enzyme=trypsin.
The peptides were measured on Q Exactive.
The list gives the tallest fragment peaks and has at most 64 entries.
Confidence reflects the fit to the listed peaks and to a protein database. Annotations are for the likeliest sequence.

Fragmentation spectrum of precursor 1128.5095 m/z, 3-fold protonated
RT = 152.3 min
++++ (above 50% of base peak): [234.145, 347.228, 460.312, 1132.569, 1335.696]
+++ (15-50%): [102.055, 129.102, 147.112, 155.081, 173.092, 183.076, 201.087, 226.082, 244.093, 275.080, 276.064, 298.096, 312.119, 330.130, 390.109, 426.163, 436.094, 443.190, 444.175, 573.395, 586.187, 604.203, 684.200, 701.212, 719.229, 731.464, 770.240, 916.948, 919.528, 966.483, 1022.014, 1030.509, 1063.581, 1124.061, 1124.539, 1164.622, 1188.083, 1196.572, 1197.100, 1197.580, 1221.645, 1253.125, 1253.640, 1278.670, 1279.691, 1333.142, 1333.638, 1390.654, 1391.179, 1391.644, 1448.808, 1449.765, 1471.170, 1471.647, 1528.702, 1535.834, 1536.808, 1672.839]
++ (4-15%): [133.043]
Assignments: 147.11 -> y1 +K | 234.15 -> y2 +S | 347.23 -> y3 +I | 460.31 -> y4 +L | 573.40 -> y5 +L | 731.46 -> y7 +GT | 919.53 -> y9 +GM | 1063.58 -> y11 +GS | 1164.62 -> y12 +T | 1221.65 -> y13 +G | 1278.67 -> y14 +G | 1335.70 -> y15 +G | 1672.84 -> y18 +HSL | 916.95 -> y19^2+ +C[+57.0215] | 966.48 -> y20^2+ +V | 1030.51 -> y21^2+ +Q | 1132.57 -> y23^2+ +GF | 1196.57 -> y24^2+ +Q | 1253.13 -> y25^2+ +L | 1333.14 -> y26^2+ +C[+57.0215] | 1390.65 -> y27^2+ +D | 201.09 -> b2 +EA | 330.13 -> b3 +E | 444.18 -> b4 +N | 604.20 -> b5 +C[+57.0215] | 719.23 -> b6 +D | 129.10 -> y1-H2O | 1022.01 -> y21-NH3^2+ | 1124.06 -> y23-NH3^2+ | 1188.08 -> y24-NH3^2+ | 183.08 -> b2-H2O | 312.12 -> b3-H2O | 426.16 -> b4-H2O | 586.19 -> b5-H2O | 701.21 -> b6-H2O | 102.06 -> a1 | 173.09 -> a2 | 226.08 -> int EN-H2O | 244.09 -> int EN | 275.08 -> int NC[+57.0215] | 276.06 -> int C[+57.0215]D | 298.10 -> int C[+57.0215]H | 390.11 -> int NC[+57.0215]D | 436.09 -> int C[+57.0215]DC[+57.0215] | 133.04 -> imm. C(cam) | 1333.64 -> y26^2+ 13C
Leading candidate: EAENC[+57.0215]DC[+57.0215]LQGFQVC[+57.0215]HSLGGGTGSGMGTLLISK - 99%
Modified residues: carbamidomethylation on C5, carbamidomethylation on C7 and carbamidomethylation on C14
Error: +0.5 ppm
Share of listed intensity explained: 77%
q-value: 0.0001
Measured neutral mass: 3382.507 Da
Order taken from the database: E1-A2, G10-F11, H15-L17, G22-S23, G24-M25, G26-T27